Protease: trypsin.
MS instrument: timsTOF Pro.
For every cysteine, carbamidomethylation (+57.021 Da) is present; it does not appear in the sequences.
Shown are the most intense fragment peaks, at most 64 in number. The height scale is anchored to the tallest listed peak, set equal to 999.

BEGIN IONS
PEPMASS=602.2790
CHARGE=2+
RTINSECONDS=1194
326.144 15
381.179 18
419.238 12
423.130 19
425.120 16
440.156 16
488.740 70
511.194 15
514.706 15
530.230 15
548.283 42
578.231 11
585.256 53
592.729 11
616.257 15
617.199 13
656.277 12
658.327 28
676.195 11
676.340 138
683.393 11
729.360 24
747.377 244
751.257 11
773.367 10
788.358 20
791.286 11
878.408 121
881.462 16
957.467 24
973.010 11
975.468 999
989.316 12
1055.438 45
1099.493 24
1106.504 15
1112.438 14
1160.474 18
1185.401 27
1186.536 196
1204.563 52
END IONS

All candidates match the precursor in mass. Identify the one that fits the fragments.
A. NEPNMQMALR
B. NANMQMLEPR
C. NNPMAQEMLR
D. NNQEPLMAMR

C - NNPMAQEMLR. The number of matched b and y ions is 0 for A, 0 for B, 8 for C and 1 for D.

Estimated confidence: 0.99
Fragment ions: b3 326.144, y3 419.238, b4-NH3 440.156, b5-NH3 511.194, y4 548.283, b6 656.277, y5-H2O 658.327, y5 676.340, y6-H2O 729.360, y6 747.377, y7 878.408, y8 975.468